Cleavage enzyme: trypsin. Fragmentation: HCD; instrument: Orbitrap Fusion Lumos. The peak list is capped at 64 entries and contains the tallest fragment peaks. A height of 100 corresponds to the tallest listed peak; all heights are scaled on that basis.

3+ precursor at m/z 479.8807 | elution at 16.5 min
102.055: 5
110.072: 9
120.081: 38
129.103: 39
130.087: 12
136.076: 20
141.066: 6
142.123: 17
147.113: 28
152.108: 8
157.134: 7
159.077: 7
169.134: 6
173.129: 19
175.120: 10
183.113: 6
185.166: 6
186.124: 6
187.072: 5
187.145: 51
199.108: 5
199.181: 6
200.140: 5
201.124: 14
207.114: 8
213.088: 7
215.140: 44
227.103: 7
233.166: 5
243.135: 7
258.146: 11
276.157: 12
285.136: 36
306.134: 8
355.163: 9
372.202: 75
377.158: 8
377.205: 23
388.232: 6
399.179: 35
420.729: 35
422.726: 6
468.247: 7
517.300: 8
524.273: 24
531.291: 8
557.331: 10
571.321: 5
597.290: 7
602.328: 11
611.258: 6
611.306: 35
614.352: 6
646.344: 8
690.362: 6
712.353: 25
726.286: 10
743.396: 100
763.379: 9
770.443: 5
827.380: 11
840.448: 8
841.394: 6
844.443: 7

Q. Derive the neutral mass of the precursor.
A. The neutral mass is 1436.620 Da, from (m/z − 1.00728) × 3.

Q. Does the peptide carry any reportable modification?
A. Nope.

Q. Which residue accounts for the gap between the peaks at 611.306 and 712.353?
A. The gap equals 101.047 and corresponds to threonine (T), which has a residue mass of 101.048.

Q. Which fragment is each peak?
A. 147.11 [y1], 276.16 [y2], 377.21 [y3], 524.27 [y4], 611.31 [y5], 712.35 [y6], 827.38 [y7], 285.14 [b2], 399.18 [b3], 611.26 [b5], 306.13 [b5(2+)], 726.29 [b6], 129.10 [y1-H2O], 130.09 [y1-NH3], 258.15 [y2-H2O], 102.06 [Imm-E], 110.07 [Imm-H], 120.08 [Imm-F]

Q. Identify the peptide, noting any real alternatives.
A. {"FHNPDDTSFTEK": "99%"}
Likely also present: ITPEQLEK (2+), giving 215.14 [b2], 517.30 [y4], 646.34 [y5], 743.40 [y6], 844.44 [y7]